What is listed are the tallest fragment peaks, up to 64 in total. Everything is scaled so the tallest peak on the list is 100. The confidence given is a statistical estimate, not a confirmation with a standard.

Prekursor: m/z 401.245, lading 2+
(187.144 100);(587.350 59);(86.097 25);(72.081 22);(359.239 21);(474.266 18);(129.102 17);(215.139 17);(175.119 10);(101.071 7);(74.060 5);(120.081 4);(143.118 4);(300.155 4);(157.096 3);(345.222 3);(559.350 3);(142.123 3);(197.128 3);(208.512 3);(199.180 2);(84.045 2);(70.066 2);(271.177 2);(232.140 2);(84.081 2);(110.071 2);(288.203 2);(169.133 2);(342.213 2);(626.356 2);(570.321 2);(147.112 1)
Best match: TIIDALR, probability 0.95
Modified residues: none
Chemical formula: C35H64N10O11
Calculated mass: 800.4756 Da
Share of listed intensity explained: 76%
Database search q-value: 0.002
Precursor neutral mass: 800.475 Da
Residues whose order the peaks leave open: T1-I2
Peak assignments:
* 74.060 = a1
* 86.097 = L/I immonium
* 175.119 = y1
* 187.144 = a2
* 197.128 = b2-H2O
* 215.139 = b2
* 271.177 = y2-NH3
* 288.203 = y2
* 300.155 = int IDA
* 342.213 = y3-NH3
* 359.239 = y3
* 474.266 = y4
* 570.321 = y5-NH3
* 587.350 = y5

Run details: Sample: Amycolatopsis mediterranei S699. Sample conditions: material: cells. Peptides were produced with trypsin as the protease. Measurements were performed with Q Exactive as the instrument.